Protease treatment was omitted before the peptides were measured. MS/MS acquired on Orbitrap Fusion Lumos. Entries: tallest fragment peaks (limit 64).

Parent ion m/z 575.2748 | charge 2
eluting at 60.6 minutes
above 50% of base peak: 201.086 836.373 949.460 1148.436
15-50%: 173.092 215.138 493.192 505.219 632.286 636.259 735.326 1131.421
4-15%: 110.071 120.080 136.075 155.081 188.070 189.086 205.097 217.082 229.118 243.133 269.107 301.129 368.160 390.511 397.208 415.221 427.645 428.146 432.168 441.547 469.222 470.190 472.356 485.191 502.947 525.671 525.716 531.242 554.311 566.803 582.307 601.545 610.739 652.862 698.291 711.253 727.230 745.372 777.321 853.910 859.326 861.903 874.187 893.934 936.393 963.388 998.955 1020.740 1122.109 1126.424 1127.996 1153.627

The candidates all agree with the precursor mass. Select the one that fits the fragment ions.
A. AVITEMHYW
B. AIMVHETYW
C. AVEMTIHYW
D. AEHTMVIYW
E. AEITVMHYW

It is E, AEITVMHYW. Matches (b and y ions) = 4 for A, 2 for B, 3 for C, 4 for D and 9 for E.

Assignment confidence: 0.99
Matched peaks:
| m/z | ion |
|---|---|
| 110.071 | imm(H) |
| 136.075 | imm(Y) |
| 173.092 | a(2) |
| 201.086 | b(2) |
| 205.097 | y(1) |
| 215.138 | internal IT |
| 243.133 | internal EI |
| 269.107 | internal MH |
| 301.129 | internal HY |
| 368.160 | y(2) |
| 397.208 | b(4)-H2O |
| 415.221 | b(4) |
| 432.168 | internal MHY |
| 469.222 | internal TVMH |
| 505.219 | y(3) |
| 636.259 | y(4) |
| 735.326 | y(5) |
| 836.373 | y(6) |
| 949.460 | y(7) |